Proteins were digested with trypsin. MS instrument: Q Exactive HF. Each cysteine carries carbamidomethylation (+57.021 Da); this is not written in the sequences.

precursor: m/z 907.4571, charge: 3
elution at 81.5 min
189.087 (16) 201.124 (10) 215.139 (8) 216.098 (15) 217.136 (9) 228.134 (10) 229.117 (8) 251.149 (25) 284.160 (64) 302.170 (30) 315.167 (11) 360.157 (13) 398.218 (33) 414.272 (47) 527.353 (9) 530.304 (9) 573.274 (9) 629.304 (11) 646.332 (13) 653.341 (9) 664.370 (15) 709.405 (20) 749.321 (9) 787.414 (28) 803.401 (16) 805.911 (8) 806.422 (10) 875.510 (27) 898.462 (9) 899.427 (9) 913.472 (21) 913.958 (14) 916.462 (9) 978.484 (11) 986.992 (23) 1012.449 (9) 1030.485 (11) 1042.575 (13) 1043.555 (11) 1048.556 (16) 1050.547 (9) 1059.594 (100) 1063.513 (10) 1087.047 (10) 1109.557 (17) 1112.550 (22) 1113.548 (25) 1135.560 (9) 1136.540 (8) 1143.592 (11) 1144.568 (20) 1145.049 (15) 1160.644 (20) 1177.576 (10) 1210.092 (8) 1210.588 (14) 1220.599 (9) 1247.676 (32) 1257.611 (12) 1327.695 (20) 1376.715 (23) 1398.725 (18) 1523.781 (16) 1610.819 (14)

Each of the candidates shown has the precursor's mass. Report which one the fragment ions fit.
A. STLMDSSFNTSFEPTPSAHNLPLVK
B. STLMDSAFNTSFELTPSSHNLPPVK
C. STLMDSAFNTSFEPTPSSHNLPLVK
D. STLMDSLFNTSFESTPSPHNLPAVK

The peptide is STLMDSLFNTSFESTPSPHNLPAVK (D). Looking at matched b and y ions, we get 5 for A, 5 for B, 5 for C and 17 for D.

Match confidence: 0.90
What each peak is: 414.272 y4, 527.353 y5, 875.510 y8, 1059.594 y10, 530.304 y10++, 1160.644 y11, 1247.676 y12, 1376.715 y13, 1523.781 y14, 1610.819 y15, 805.911 y15++, 986.992 y18++, 1087.047 y20++, 1144.568 y21++, 1210.092 y22++, 189.087 b2, 302.170 b3, 1042.575 y10-NH3, 978.484 y18-NH3++, 1135.560 y21-H2O++, 1257.611 y23-H2O++, 284.160 b3-H2O, 201.124 int(SL), 215.139 int(TL), 216.098 int(NT), 228.134 int(NL), 360.157 int(LMD), 646.332 int(PSPHNL), 1210.588 y22++ M+1